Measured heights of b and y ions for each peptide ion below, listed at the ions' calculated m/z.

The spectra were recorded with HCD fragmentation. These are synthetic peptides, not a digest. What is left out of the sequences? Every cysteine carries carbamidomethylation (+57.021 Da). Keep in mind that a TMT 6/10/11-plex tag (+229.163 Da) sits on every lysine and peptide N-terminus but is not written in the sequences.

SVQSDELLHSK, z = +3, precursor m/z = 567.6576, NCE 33
1101.599 [1538] = b8
988.515 [2307] = b7
875.431 [3462] = b6
746.388 [2693] = b5
713.451 [1538] = y4
631.361 [384] = b4
619.833 [769] = b9++
600.367 [6923] = y3
544.329 [1538] = b3
478.292 [769] = y6++
463.308 [9999] = y2
416.271 [769] = b2
413.771 [769] = y5++
376.276 [3462] = y1
357.229 [1538] = y4++
300.687 [6923] = y3++

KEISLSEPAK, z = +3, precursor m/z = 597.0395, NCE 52
1029.671 [100] = b5
960.556 [100] = y7
916.587 [600] = b4
829.555 [500] = b3
760.440 [600] = y5
716.471 [1999] = b2
673.408 [400] = y4
587.428 [1400] = b1
558.855 [500] = b6++
544.366 [4099] = y3
515.339 [500] = b5++
458.797 [3501] = b4++
447.313 [4299] = y2
415.281 [3000] = b3++
376.276 [6201] = y1
358.739 [9999] = b2++
294.218 [1700] = b1++
272.686 [200] = y3++

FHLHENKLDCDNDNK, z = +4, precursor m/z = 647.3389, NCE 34
1222.557 [370] = y8
1109.473 [617] = y7
1049.015 [123] = b13++
994.446 [1482] = y6
991.501 [247] = b12++
980.483 [617] = y12++
934.480 [494] = b11++
911.954 [2715] = y11++
893.483 [370] = b5
847.433 [1852] = y10++
834.415 [864] = y5
796.951 [1111] = b9++
790.411 [617] = y9++
764.440 [617] = b4
739.438 [370] = b8++
737.693 [617] = b14+++
737.372 [247] = y14+++
719.389 [2715] = y4
699.679 [2221] = b13+++
691.686 [494] = y13+++
682.896 [741] = b7++
661.337 [2221] = b12+++
653.991 [2593] = y12+++
627.382 [8642] = b3
623.322 [4814] = b11+++
605.346 [3086] = y3
584.980 [1235] = b10+++
531.636 [8886] = b9+++
514.298 [9999] = b2
504.267 [2221] = b6++
493.294 [2593] = b8+++
490.319 [7284] = y2
455.599 [5429] = b7+++
447.245 [4196] = b5++
382.724 [4692] = b4++
377.239 [2839] = b1
376.276 [4443] = y1
314.194 [370] = b3++
257.652 [987] = b2++

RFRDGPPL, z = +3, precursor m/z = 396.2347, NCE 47
533.340 [5384] = b2
431.248 [1539] = b5++
402.738 [3845] = b4++
386.271 [3077] = b1
345.224 [7689] = b3++
326.207 [1539] = y3
267.173 [1539] = b2++
229.155 [9999] = y2
193.639 [6154] = b1++

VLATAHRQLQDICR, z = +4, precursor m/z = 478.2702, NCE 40
932.462 [1500] = y7
804.403 [1000] = y6
699.357 [900] = y11++
691.319 [700] = y5
685.445 [1100] = b5
648.833 [1800] = y10++
614.407 [2500] = b4
613.315 [1899] = y9++
563.261 [3401] = y4
553.835 [2099] = b8++
544.785 [800] = y8++
513.360 [7201] = b3
489.806 [1899] = b7++
448.234 [6098] = y3
442.323 [9999] = b2
369.559 [600] = b8+++
335.150 [2500] = y2
329.239 [9901] = b1
326.873 [500] = b7+++
175.119 [9101] = y1

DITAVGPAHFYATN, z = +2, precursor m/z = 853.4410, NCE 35
1091.605 [200] = b9
977.448 [100] = y9
954.546 [4399] = b8
883.509 [300] = b7
786.456 [3300] = b6
752.336 [200] = y6
736.890 [900] = b12++
729.434 [3100] = b5
701.372 [1300] = b11++
630.366 [3401] = b4
619.840 [3701] = b10++
559.329 [1400] = b3
546.306 [9999] = b9++
458.281 [1000] = b2
345.197 [1800] = b1
305.146 [200] = y3
234.108 [700] = y2
133.061 [400] = y1

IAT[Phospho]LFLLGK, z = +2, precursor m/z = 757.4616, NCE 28
1171.669 [1899] = y8
1081.626 [1600] = b7
968.542 [1700] = b6
919.618 [7997] = y6
855.458 [2500] = b5
806.534 [6801] = y5
659.465 [5200] = y4
595.305 [800] = b3
546.381 [4699] = y3
433.297 [7499] = y2
414.291 [4699] = b2
376.276 [3601] = y1
343.254 [9999] = b1

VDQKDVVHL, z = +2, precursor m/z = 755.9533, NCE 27
1242.746 [1600] = b7
1182.668 [400] = y8
1143.677 [500] = b6
1067.641 [900] = y7
1044.609 [900] = b5
929.582 [100] = b4
690.406 [9999] = b8++
621.877 [5200] = b7++
591.838 [200] = y8++
582.325 [200] = y5
572.342 [1500] = b6++
534.324 [200] = y7++
522.808 [2700] = b5++
467.298 [1100] = y4
444.266 [2099] = b2
368.229 [700] = y3
329.239 [600] = b1
269.161 [3899] = y2

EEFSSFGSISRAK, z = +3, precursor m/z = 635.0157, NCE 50
1415.784 [200] = y11
1300.626 [100] = b10
1268.716 [700] = y10
1181.684 [500] = y9
1100.510 [700] = b8
1094.652 [500] = y8
1013.478 [1600] = b7
956.456 [900] = b6
947.584 [1000] = y7
890.562 [200] = y6
809.388 [4499] = b5
803.530 [200] = y5
764.386 [300] = b12++
722.356 [4099] = b4
708.396 [300] = y11++
690.446 [400] = y4
635.324 [4699] = b3
603.414 [200] = y3
591.346 [300] = y9++
547.830 [300] = y8++
488.255 [9999] = b2
447.313 [5400] = y2
376.276 [5097] = y1
359.213 [6498] = b1
345.727 [300] = y4++
302.211 [100] = y3++

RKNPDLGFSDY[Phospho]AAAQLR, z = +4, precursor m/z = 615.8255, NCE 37
1074.462 [600] = y9
987.430 [1100] = y8
951.979 [700] = b12++
916.461 [1600] = b11++
872.403 [1899] = y7
794.946 [8500] = b10++
737.433 [1300] = b9++
693.917 [1999] = b8++
634.989 [1100] = b12+++
629.373 [5497] = y6
620.382 [5000] = b7++
611.310 [3501] = b11+++
591.872 [700] = b6++
558.336 [8197] = y5
535.330 [5097] = b5++
530.300 [9999] = b10+++
491.957 [1000] = b9+++
487.299 [7900] = y4
462.947 [1100] = b8+++
429.290 [800] = b3++
416.262 [2700] = y3
413.924 [1700] = b7+++
394.917 [300] = b6+++
357.222 [3798] = b5+++
288.203 [1700] = y2
175.119 [4699] = y1

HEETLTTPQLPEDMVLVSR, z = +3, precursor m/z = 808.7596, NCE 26
1383.730 [1600] = y12
1379.737 [600] = b10
1286.677 [200] = y11
1266.653 [400] = b9
1158.619 [1100] = y10
1045.535 [9999] = y9
1041.541 [3899] = b7
975.988 [100] = b15++
948.482 [400] = y8
940.494 [1400] = b6
926.453 [100] = b14++
860.933 [200] = b13++
839.446 [1700] = b5
819.439 [800] = y7
742.893 [700] = y13++
738.898 [100] = b11++
726.362 [800] = b4
704.412 [600] = y6
692.369 [5698] = y12++
690.372 [2400] = b10++
633.830 [3899] = b9++
625.314 [600] = b3
579.813 [1200] = y10++
573.372 [800] = y5
569.801 [200] = b8++
523.271 [4399] = y9++
521.274 [1000] = b7++
496.272 [100] = b2
474.303 [700] = y4
470.750 [800] = b6++
420.227 [900] = b5++
367.229 [100] = b1
363.685 [1100] = b4++
361.219 [600] = y3
262.151 [700] = y2
175.119 [200] = y1